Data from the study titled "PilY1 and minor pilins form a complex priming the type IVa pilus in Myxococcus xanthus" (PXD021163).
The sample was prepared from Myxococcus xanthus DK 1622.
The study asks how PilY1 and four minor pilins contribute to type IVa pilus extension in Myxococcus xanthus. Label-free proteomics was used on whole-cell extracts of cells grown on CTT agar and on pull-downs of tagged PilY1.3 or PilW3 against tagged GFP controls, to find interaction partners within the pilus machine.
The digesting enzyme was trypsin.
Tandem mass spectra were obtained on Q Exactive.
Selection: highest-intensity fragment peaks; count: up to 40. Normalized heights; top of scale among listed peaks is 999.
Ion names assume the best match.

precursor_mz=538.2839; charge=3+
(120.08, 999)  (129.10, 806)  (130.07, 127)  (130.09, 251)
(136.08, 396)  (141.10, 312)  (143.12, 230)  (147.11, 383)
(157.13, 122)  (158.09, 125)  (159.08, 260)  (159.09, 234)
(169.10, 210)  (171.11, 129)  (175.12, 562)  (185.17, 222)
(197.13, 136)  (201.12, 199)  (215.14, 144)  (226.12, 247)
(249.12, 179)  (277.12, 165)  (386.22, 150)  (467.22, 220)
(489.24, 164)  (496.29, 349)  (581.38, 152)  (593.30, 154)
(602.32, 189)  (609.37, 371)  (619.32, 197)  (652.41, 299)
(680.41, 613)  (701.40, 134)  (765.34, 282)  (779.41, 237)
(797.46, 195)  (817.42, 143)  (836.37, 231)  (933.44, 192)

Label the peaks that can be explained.
mz,ion
147.11,y1
593.30,y5
765.34,y7
836.37,y8
933.44,y9
467.22,y9(2+)
496.29,b4
609.37,b5
680.41,b6
129.10,y1-18
130.09,y1-17
581.38,a5
652.41,a6
226.12,internal PAG

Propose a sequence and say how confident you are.
  RPEILAPAGDLDSMK (0.99)

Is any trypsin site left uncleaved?
Zero.

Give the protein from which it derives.
Peptidase, U32 family (MXAN_5839, Q1D047), residues 5 to 19.

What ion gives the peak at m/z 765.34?
It is y7 at m/z 765.34: the last 7 residues (GDLDSMK), charge 1+.

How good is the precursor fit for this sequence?
theoretical_mz=538.2836; error=+0.5 ppm.